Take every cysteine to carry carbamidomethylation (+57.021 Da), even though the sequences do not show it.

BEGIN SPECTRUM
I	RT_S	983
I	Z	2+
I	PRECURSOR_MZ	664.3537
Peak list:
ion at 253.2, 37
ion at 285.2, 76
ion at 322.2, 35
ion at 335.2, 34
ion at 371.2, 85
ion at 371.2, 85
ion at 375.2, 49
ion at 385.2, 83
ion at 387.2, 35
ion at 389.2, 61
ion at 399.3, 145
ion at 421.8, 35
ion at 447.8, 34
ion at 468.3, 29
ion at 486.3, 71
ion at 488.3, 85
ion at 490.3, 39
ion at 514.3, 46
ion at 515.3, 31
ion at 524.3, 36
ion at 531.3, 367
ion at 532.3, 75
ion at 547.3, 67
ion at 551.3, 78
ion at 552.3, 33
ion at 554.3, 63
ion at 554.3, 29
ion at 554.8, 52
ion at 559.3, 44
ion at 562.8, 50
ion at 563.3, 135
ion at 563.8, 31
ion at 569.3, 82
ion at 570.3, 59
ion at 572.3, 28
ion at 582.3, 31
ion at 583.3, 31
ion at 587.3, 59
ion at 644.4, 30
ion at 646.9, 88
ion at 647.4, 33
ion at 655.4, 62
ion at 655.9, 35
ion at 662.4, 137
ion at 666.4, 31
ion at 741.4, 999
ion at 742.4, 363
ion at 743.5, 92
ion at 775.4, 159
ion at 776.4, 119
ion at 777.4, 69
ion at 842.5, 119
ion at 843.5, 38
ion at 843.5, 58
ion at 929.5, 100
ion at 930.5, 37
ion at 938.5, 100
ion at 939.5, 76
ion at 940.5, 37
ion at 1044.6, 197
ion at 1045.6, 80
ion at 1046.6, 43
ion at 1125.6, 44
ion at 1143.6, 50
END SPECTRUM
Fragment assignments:
- y2, 335.2
- y4, 531.3
- y5, 644.4
- y6, 741.4
- y7, 842.5
- y7 2+, 421.8
- y8, 929.5
- y9, 1044.6
- y10, 1143.6
- y10 2+, 572.3
- b4, 399.3
- b5, 486.3
- b6, 587.3
- y10-H2O 2+, 563.3
- b5-H2O, 468.3
- b6-H2O, 569.3
- b7-H2O, 666.4
- a6, 559.3
- a4 or y6 2+, 371.2
- prec-H2O 2+, 655.4
- y4 iso1, 532.3
- y6 iso1, 742.4
- y7 iso1, 843.5
- y8 iso1, 930.5
- y9 iso1, 1045.6
Likeliest peptide: ALVDSTPLPVCR, probability 99%
Modifications: only the fixed ones; Monoisotopic mass: 1326.6966 Da; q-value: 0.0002; Protein's organism: Saccharomyces cerevisiae; Measured neutral mass: 1326.693 Da

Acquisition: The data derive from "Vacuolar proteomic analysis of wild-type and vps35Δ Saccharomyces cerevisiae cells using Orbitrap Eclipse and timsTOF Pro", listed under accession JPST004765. Origin (species): Saccharomyces cerevisiae. Recorded for this sample: strain: BY4741; material: isolated vacuoles; genotype: wild type; time: stationary phase. Digestion protease: trypsin. The fragment scans are low resolution (about ±0.5 m/z).